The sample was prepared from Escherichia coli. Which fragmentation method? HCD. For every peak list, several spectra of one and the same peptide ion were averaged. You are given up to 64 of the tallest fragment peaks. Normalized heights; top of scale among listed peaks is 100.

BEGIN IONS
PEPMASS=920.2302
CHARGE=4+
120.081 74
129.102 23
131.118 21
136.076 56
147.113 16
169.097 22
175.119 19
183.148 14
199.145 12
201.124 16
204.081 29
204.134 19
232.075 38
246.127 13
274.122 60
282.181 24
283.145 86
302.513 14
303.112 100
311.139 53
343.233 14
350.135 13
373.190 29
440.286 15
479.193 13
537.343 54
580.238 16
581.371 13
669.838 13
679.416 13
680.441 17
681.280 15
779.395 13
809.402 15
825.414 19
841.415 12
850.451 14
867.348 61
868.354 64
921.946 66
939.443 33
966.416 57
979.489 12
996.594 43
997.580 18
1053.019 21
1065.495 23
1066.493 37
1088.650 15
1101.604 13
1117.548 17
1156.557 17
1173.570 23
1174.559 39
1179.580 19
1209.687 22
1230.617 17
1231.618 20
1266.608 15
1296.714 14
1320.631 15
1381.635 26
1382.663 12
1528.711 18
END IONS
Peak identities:
147.113,y1 +K
581.371,y5
680.441,y6 +V
996.594,y10
1209.687,y13 +GGV
1296.714,y14 +S
274.122,b2 +LC[+57.0215]
373.190,b3 +V
129.102,y1-H2O
246.127,a2
Candidates: {"LC[+57.0215]VMALEDAGVRPQDGEIVVTGASGGVGSTAVALLHK": "60%"}